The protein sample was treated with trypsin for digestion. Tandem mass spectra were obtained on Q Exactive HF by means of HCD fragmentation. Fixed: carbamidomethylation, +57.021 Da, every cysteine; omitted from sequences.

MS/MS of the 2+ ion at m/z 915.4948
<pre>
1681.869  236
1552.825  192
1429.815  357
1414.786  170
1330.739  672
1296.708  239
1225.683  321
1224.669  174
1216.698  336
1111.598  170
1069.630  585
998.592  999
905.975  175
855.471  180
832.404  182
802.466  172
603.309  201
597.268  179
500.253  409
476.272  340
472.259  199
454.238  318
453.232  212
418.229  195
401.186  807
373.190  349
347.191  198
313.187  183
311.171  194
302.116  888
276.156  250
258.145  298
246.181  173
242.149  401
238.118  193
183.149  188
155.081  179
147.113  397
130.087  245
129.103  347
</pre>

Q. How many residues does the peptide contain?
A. Its length is 17 residues.

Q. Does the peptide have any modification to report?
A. Yes, specifically oxidation on M3.

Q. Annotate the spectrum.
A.
y1-H2O	129.103
y1-NH3	130.087
y1	147.113
b2	155.081
b3-CH4SO	238.118
y2	246.181
b3	302.116
internal PVN	311.171
internal VVN	313.187
a4	373.190
b4	401.186
a5	472.259
y4	476.272
b5	500.253
b6-NH3	597.268
y7	802.466
b8	832.404
y9	998.592
y10	1069.630
y11	1216.698
y12	1330.739
y13	1429.815

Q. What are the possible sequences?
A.
1) PGM(+15.99)VVNFAPVNLVTEVK | 0.98

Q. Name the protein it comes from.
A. Elongation factor 1-alpha 2 (eEF1alpha2, P05303), residues 274 to 290.

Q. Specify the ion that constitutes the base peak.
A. The annotation at m/z 998.592 is y9, which stands for the last 9 residues (PVNLVTEVK), charge 1+.